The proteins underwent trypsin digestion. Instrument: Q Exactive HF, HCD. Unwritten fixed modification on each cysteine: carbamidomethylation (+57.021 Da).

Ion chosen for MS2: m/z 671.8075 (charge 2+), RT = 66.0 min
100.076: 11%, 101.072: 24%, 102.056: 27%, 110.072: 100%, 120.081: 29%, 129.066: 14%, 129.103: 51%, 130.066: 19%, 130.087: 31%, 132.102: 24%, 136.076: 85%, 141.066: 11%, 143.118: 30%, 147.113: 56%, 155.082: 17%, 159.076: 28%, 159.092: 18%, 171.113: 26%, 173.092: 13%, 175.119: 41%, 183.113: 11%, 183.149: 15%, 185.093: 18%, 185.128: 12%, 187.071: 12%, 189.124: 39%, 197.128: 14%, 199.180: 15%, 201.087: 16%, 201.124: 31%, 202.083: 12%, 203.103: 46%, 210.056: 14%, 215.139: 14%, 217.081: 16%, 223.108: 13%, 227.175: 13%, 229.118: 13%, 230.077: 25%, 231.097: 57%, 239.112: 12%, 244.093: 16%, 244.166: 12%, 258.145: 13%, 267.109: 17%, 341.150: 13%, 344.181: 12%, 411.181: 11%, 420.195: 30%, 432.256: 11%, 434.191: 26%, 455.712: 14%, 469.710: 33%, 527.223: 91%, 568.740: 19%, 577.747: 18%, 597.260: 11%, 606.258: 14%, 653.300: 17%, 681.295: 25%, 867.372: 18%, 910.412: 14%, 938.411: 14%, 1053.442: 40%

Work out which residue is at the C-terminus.
L/I, that is, leucine or isoleucine.

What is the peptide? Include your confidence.
HEREEWADTGL
Posterior probability: 99%

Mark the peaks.
102.056 = imm E, 110.072 = imm H, 132.102 = y1, 159.092 = imm W, 171.113 = y2-H2O, 189.124 = y2, 239.112 = a2, 267.109 = b2, 341.150 = b5++, 434.191 = b6++, 469.710 = b7++, 527.223 = b8++, 568.740 = b9-H2O++, 577.747 = b9++, 606.258 = b10++, 653.300 = a5, 681.295 = b5, 867.372 = b6, 910.412 = a7, 938.411 = b7, 1053.442 = b8

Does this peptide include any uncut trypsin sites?
After R3; 1 in total.